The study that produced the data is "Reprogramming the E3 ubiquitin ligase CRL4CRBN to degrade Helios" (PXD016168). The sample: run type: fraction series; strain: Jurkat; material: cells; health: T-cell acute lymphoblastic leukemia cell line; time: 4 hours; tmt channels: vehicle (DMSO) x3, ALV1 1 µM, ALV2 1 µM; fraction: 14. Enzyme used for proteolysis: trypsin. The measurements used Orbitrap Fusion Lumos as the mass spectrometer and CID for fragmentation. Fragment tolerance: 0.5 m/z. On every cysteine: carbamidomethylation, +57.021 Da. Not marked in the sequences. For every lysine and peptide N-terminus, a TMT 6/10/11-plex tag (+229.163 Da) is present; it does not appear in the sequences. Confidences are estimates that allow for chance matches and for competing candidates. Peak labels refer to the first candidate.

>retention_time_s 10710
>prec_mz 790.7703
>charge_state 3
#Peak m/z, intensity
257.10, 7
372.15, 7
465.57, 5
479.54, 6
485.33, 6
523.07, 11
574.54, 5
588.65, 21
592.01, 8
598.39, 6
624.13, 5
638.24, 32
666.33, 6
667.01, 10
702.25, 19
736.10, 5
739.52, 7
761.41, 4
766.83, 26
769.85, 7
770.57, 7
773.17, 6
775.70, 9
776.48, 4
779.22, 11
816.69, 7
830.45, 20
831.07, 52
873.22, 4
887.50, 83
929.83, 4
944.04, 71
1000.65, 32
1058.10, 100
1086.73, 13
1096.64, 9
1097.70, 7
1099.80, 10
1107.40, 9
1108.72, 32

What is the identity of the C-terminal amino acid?
Histidine [H].

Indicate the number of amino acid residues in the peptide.
17 amino acid residues.

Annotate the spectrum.
b7++ = 638.24, b10++ = 766.83, b6++ = 588.65, b11++ = 830.45, b9++ = 702.25, b5++ = 523.07, y10+ = 1096.64, y10+ M+1 = 1097.70, y2+ = 257.10, y3+ = 372.15, b4++ = 479.54, y4+ = 485.33, b8++ = 666.33

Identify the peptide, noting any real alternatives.
CKPISMVGAEQLLLDTH 99%

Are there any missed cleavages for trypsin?
None present.

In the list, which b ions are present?
b4, b5, b6, b7, b8, b9, b10 and b11.

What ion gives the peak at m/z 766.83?
m/z 766.83 is identified as b10++, representing the first 10 residues (CKPISMVGAE), charge 2+.